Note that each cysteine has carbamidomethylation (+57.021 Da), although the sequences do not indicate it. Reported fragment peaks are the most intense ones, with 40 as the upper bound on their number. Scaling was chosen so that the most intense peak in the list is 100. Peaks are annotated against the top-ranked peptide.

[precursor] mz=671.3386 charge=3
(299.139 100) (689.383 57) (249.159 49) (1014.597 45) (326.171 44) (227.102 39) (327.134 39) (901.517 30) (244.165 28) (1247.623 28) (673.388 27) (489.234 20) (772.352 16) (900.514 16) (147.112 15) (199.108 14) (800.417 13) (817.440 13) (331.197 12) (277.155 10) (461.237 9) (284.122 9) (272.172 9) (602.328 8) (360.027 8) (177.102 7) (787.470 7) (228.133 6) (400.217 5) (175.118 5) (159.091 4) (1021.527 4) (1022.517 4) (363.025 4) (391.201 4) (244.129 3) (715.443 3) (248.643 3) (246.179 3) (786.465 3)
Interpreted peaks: 147.112 is y1; 244.165 is y2; 249.159 is a2; 277.155 is b2; 284.122 is internal-PEG; 326.171 is internal-PEV; 331.197 is y3; 400.217 is y8-H2O++; 489.234 is internal-PEVY; 689.383 is y7; 800.417 is y8-NH3; 817.440 is y8; 1021.527 is y10; 1247.623 is y12
Rank 1: YLPEVYPEGFQGTSLSPK (secure)
Modified residues: none
Molecular formula: C94H138N20O29
Precursor mass error: +0.1 ppm
Cleavages seen: 8 of 17
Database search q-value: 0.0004
Protein's organism: Caenorhabditis elegans
Observed mass: 2010.994 Da
Stretches of unproven order: Y1-L2, P3-Y6, P7-E8, G9-F10, G12-L15

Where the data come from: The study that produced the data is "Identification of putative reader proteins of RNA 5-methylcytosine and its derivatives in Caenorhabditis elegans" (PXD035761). This one is from Caenorhabditis elegans. Recorded for this sample: material: whole worm lysate, RNA bait pulldown; time: gravid adult; medium: NGM plates with E. coli HB101. Protease: trypsin. Acquisition was done on Q Exactive. Fragment m/z values are singly charged equivalents where a charge could be assigned, and as recorded otherwise.